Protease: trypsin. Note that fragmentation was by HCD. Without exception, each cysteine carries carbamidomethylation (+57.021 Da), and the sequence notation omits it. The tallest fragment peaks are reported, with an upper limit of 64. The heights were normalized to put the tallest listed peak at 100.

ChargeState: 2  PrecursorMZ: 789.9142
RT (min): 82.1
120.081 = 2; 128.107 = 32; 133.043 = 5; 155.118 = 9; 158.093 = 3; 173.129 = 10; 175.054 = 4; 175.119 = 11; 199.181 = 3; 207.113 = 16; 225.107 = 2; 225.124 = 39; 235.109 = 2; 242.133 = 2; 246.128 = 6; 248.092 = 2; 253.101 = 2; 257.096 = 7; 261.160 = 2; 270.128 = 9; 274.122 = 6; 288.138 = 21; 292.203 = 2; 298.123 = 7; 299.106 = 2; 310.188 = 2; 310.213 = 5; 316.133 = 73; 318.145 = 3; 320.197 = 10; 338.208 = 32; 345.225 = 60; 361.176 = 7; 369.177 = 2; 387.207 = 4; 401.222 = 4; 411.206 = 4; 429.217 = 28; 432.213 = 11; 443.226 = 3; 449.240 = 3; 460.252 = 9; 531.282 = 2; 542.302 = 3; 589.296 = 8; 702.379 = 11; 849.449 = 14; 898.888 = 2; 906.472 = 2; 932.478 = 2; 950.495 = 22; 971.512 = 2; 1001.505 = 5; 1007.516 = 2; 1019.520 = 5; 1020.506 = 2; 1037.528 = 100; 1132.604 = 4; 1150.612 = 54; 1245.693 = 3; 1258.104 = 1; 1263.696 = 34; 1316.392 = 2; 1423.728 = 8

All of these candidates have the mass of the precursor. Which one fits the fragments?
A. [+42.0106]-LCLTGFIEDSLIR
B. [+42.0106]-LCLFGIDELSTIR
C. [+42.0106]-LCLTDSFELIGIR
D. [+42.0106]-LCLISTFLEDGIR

Candidate D. b and y ions that find a matching peak: 6 for A, 6 for B, 7 for C and 14 for D.

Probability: 99%
Peak annotations:
- 1037.528: y9+
- 316.133: b2+
- 345.225: y3+
- 1150.612: y10+
- 1263.696: y11+
- 128.107: a1+
- 429.217: b3+
- 950.495: y8+
- 288.138: a2+
- 849.449: y7+
- 702.379: y6+
- 175.119: y1+
- 460.252: y4+
- 1423.728: y12+
- 589.296: y5+
- 298.123: b2-H2O+
- 274.122: int CL
- 246.128: int CL-CO
- 133.043: immonium C(cam)
- 1019.520: y9-H2O+
- 401.222: a3+
- 387.207: int CLI
- 411.206: b3-H2O+
- 1132.604: y10-H2O+
- 158.093: y1-NH3+
- 542.302: b4+
- 443.226: y4-NH3+
- 449.240: int ISTF
- 1245.693: y11-H2O+
- 120.081: immonium F
- 261.160: int FL
- 932.478: y8-H2O+
- 1020.506: y9-NH3+